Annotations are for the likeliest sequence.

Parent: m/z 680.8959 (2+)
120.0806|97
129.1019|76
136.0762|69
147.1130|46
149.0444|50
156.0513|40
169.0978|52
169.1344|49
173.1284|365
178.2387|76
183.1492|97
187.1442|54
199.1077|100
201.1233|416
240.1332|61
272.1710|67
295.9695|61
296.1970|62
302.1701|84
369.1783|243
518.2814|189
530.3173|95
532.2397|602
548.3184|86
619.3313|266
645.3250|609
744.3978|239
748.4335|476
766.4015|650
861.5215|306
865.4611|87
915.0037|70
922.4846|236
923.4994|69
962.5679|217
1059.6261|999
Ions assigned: y2+ = 272.1710, y4+ = 548.3184, y6+ = 748.4335, y7+ = 861.5215, y8+ = 962.5679, y9+ = 1059.6261, y9++ = 530.3173, b2+ = 201.1233, b3+ = 302.1701, a2+ = 173.1284, int TP = 199.1077, imm. Y = 136.0762
Proposed sequence: SITPTISLYLPR (near certain)
Modified residues: none
Chemical formula: C63H105N15O18
Monoisotopic mass: 1359.7762 Da
Precursor mass error: +0.8 ppm
Share of listed intensity explained: 45%
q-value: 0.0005
From protein: Trimethylguanosine synthase (LOC113497567, A0A7E5VXW6)
Position in protein: 896-907
Observed mass: 1359.777 Da
Order not fixed by the main ion series: S1-I2, S7-L8, Y9-L10, P11-R12

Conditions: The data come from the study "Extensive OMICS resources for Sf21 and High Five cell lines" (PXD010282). The study covers Spodoptera frugiperda and Trichoplusia ni. Enzyme: trypsin. Multiply charged fragments may be listed at their singly charged m/z, since the data were charge-deconvoluted.